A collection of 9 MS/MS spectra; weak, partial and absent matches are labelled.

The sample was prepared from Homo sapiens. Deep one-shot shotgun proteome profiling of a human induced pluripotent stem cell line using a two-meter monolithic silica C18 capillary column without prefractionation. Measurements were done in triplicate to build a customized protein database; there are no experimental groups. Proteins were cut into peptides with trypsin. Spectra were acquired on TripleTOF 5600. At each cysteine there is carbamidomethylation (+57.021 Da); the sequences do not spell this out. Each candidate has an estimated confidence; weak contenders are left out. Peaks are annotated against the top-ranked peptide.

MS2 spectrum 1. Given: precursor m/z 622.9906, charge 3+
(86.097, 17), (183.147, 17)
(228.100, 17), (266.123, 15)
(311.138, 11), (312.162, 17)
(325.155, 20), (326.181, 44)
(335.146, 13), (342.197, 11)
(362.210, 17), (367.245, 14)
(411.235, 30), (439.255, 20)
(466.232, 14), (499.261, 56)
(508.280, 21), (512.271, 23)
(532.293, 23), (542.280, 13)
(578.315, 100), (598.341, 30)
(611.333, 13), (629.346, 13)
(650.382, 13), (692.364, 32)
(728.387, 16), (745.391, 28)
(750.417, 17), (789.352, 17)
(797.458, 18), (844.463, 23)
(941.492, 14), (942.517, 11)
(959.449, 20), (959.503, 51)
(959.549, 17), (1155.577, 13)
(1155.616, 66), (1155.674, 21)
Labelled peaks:
mz,ion
362.210,y3
499.261,y4
598.341,y5
745.391,y6
844.463,y7
959.503,y8
1155.616,y10
578.315,y10^2
692.364,y12^2
728.387,y6-NH3
941.492,y8-H2O
466.232,b5-H2O
266.123,int(HQ)
439.255,int(PLDI)
86.097,immonium L/I
Proposed peptides:
  EGSPLDIPVDVFVHQSK, secure
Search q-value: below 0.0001
Protein match: Protein lin-28 homolog B (LIN28B, Q6ZN17)
Stretches of unproven order: E1-L5, D6-I7, P8-V9, Q15-K17

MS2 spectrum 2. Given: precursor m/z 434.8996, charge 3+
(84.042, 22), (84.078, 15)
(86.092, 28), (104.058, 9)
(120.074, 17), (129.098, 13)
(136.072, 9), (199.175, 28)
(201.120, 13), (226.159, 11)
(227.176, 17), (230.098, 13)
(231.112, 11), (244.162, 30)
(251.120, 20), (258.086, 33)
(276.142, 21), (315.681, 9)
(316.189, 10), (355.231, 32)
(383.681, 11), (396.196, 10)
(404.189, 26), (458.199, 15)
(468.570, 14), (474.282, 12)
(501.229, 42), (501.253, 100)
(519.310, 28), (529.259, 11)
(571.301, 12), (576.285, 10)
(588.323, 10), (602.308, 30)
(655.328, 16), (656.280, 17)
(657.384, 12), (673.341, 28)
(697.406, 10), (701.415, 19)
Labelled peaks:
mz,ion
244.162,y2
404.189,y3
501.253,y4
602.308,y5
673.341,y6
227.176,b2
355.231,b3
655.328,y6-H2O
Proposed peptides:
  IIQFQATPCPK, secure
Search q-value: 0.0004
Protein match: Recombining binding protein suppressor of hairless (RBPJ, Q06330)
Stretches of unproven order: F4-Q5, P10-K11

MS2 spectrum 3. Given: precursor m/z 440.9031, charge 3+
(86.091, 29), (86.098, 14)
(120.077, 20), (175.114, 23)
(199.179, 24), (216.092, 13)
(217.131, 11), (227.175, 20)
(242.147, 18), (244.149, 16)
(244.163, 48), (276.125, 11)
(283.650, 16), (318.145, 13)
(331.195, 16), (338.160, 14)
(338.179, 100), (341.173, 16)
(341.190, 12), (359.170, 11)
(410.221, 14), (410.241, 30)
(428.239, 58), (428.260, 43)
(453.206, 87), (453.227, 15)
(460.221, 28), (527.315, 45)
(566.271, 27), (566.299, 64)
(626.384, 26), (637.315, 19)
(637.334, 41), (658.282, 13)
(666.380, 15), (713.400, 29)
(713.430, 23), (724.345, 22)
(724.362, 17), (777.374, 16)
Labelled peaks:
mz,ion
338.179,y2
453.206,y3
566.299,y4
283.650,y4^2
637.334,y5
724.362,y6
227.175,b2
666.380,b6-H2O
199.179,a2
86.098,immonium L/I
Proposed peptides:
  IIIQESALDYR, secure
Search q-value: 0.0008
Protein match: Golgi apparatus protein 1 (GLG1, Q92896)
Stretches of unproven order: I3-E5, Y10-R11

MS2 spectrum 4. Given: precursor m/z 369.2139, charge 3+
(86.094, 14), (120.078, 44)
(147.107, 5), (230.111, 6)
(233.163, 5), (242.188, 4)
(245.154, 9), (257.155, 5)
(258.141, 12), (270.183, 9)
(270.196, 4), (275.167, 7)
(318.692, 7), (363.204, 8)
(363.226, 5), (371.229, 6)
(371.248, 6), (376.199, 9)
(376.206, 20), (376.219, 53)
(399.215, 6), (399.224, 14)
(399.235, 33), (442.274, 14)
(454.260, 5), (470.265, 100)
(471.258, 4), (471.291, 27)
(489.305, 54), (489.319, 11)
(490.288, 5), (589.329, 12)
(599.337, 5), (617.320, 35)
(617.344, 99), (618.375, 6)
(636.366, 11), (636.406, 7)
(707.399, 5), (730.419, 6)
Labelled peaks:
mz,ion
275.167,y2
376.219,y3
489.305,y4
245.154,y4^2
636.366,y5
318.692,y5^2
707.399,y6
270.196,b2
399.235,b3
470.265,b4
617.344,b5
730.419,b6
258.141,y2-NH3
471.291,y4-H2O
599.337,b5-H2O
471.258,b8-H2O^2
442.274,a4
230.111,int(TQ)
86.094,immonium L/I
Proposed peptides:
  RLEAFLTQK, secure
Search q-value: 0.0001
Stretches of unproven order: R1-L2, Q8-K9

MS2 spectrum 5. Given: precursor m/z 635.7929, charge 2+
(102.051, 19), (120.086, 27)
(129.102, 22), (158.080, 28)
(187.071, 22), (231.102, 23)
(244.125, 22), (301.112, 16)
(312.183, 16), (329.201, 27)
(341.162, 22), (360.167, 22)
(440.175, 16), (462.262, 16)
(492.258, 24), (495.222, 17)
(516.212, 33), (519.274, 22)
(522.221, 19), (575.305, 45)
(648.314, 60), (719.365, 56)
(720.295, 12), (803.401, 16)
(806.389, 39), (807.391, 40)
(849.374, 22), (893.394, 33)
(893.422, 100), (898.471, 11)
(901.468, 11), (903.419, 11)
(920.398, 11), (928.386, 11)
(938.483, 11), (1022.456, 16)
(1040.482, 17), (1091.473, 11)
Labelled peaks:
mz,ion
462.262,y4
519.274,y5
648.314,y6
719.365,y7
806.389,y8
893.422,y9
1040.482,y10
231.102,b2
129.102,y1-H2O
244.125,y2-H2O
807.391,y8 iso1
Proposed peptides:
  ETFSSAEGTVDK, secure
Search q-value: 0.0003
Protein match: Transcriptional regulator ATRX (ATRX, P46100)
Stretches of unproven order: E1-T2, T9-K12

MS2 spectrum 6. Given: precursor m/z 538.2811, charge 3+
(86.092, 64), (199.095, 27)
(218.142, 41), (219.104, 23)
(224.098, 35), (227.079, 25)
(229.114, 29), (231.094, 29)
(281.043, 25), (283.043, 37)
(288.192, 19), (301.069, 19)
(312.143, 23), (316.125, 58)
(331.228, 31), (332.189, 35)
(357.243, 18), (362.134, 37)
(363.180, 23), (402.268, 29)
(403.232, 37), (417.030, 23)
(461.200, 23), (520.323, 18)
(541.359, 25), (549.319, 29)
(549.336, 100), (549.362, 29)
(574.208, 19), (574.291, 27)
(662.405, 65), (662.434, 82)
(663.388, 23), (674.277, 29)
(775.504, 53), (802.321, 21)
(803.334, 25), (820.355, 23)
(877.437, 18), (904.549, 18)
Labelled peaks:
mz,ion
331.228,y3
402.268,y4
549.336,y5
775.504,y7
904.549,y8
362.134,b3-H2O
461.200,b4-H2O
403.232,int(FALA)
Proposed peptides:
  ESYVETELIFALAK, probable
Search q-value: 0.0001
Protein match: Clathrin heavy chain 1 (CLTC, Q00610)
Stretches of unproven order: E1-T6, L12-K14

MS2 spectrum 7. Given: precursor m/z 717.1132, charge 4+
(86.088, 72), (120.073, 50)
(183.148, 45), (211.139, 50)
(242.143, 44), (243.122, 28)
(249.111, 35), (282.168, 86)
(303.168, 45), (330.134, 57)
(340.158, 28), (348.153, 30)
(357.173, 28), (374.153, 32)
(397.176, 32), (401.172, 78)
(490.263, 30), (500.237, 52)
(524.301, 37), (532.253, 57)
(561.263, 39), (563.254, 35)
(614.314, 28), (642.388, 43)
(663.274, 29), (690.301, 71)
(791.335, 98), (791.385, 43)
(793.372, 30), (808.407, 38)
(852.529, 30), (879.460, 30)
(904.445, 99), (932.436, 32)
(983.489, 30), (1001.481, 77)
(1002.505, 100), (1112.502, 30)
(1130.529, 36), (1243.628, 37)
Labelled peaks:
mz,ion
561.263,y4
690.301,y5
904.445,y7
1001.481,y8
1130.529,y9
1243.628,y10
348.153,b3
983.489,y8-H2O
1112.502,y9-H2O
357.173,int(LQD)
Proposed peptides:
  EFAAVLQDEPLQPLALEPLTEEEQR, probable
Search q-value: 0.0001
Protein match: GRB10-interacting GYF protein 1 (GIGYF1, O75420)
Stretches of unproven order: E1-A3, A4-A15, L19-T20, E22-R25

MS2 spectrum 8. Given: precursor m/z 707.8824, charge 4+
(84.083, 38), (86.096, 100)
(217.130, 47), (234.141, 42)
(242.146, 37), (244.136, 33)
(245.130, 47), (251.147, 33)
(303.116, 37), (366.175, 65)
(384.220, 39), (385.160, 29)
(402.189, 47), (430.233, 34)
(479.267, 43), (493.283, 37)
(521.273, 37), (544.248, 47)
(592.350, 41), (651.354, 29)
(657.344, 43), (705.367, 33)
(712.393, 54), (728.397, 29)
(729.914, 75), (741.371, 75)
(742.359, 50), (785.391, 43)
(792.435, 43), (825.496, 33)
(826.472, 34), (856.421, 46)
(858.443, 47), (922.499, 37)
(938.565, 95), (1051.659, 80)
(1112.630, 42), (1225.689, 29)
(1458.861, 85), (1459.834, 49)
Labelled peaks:
mz,ion
234.141,y2
712.393,y6
825.496,y7
938.565,y8
1051.659,y9
1458.861,y12
729.914,y12^2
858.443,y23^3
384.220,b4
544.248,b5
657.344,b6
785.391,b7
856.421,b8
242.146,int(IQ)
251.147,int(HL)
366.175,int(IDH)
521.273,int(PFYL)
86.096,immonium L/I
Proposed peptides:
  AAIQCLQALSGVASPFYLIIDHLISK, probable
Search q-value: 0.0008
Protein match: HEAT repeat-containing protein 1 (HEATR1, Q9H583)
Stretches of unproven order: A1-I3, L9-S14, P15-Y17, D21-I24, S25-K26

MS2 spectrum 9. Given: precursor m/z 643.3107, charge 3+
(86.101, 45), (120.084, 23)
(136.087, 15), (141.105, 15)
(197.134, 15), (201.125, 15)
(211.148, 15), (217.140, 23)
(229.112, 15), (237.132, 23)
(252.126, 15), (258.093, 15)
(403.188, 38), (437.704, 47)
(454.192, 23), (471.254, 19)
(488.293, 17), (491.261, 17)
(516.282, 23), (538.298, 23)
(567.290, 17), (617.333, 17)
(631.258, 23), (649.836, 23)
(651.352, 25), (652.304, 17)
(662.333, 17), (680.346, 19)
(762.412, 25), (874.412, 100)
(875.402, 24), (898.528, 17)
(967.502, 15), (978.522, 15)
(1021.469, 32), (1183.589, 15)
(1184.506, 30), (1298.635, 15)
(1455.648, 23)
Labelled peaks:
mz,ion
874.412,y7
437.704,y7^2
1455.648,y13
237.132,b4^2
Proposed peptides:
  MGRKVHSNGSQFAEHSR, uncertain
  DIPFSAIYFPCYAHVK, outside chance
Different peptides fit this precursor.